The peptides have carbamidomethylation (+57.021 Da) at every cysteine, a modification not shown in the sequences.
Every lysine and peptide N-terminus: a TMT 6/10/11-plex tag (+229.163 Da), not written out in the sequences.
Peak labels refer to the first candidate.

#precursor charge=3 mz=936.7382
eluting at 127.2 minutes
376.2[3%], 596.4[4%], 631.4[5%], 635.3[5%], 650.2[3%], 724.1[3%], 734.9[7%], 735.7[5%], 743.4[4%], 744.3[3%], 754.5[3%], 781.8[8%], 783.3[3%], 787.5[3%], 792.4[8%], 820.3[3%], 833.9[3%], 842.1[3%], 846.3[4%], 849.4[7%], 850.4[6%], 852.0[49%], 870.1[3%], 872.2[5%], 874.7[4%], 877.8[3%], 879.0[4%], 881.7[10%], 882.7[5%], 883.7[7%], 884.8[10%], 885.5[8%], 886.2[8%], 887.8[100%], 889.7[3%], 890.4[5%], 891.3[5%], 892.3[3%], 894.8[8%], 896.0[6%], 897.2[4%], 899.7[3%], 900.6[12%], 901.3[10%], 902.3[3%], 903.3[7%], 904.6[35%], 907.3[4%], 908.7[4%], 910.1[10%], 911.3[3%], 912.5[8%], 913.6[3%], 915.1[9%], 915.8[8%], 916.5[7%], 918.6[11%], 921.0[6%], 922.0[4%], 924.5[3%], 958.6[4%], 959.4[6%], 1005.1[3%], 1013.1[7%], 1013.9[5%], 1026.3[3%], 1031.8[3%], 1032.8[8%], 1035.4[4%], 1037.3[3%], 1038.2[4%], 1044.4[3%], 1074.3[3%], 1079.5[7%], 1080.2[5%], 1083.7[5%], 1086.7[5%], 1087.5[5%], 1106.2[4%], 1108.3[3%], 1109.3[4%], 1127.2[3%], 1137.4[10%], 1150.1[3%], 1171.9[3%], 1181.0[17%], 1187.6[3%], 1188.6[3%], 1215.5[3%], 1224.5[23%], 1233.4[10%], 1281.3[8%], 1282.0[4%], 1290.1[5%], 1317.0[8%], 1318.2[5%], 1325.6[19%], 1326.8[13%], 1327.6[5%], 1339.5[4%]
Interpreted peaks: no ion series assigned
Candidate: no reliable match

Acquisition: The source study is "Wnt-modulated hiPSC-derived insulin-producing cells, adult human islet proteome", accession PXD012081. The biological material was derived from Homo sapiens. Experimental condition: run type: fraction series; material: hiPSC-derived pancreatic endocrine cells and adult pancreatic islets (mixed in TMT pool); extract: basic pH reversed-phase peptide fraction. Digestion enzyme: trypsin. Spectra were recorded on Orbitrap Fusion using CID fragmentation. Fragment masses are of low resolution, good to about 0.5 m/z.